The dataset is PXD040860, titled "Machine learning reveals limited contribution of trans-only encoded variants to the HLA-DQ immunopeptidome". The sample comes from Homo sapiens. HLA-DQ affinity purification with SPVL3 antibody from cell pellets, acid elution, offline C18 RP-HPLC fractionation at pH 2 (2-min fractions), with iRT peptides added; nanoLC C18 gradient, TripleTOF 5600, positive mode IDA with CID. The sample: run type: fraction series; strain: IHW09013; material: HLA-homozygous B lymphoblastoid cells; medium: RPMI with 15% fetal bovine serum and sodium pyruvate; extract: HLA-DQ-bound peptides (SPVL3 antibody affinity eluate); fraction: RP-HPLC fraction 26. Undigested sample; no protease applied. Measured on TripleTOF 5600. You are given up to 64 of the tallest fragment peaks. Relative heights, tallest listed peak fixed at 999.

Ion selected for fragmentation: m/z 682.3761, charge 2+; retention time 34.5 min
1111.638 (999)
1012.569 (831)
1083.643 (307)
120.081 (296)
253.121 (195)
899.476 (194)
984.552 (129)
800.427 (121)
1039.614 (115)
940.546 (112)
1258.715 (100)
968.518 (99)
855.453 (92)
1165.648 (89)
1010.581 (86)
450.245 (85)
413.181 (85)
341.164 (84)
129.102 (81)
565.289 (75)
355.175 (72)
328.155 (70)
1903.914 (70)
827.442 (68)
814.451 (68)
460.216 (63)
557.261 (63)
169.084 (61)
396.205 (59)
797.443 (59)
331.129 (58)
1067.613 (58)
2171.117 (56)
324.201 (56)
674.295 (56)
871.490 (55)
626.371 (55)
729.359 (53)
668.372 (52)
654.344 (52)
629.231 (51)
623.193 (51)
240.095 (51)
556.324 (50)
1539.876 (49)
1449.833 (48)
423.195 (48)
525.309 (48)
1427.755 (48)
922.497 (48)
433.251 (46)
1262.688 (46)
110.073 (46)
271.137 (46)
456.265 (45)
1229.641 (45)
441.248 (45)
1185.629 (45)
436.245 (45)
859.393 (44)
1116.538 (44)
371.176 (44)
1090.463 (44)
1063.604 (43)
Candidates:
- TPSALRACVLVFS | 99%
Modifications: none
Formula: C61H102N16O17S
Backbone bonds with an ion: 8 of 12
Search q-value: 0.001
Source protein: Zinc transporter ZIP1 (SLC39A1, Q9NY26)
Species: Homo sapiens
Annotated peaks: 253.121 is y(2), 1165.648 is y(11), 1262.688 is y(12), 626.371 is b(6), 800.427 is b(8), 899.476 is b(9), 450.245 is b(9)++, 1012.569 is b(10), 1111.638 is b(11), 556.324 is b(11)++, 1258.715 is b(12), 441.248 is b(9)-H2O++, 871.490 is a(9), 1083.643 is a(11), 120.081 is imm F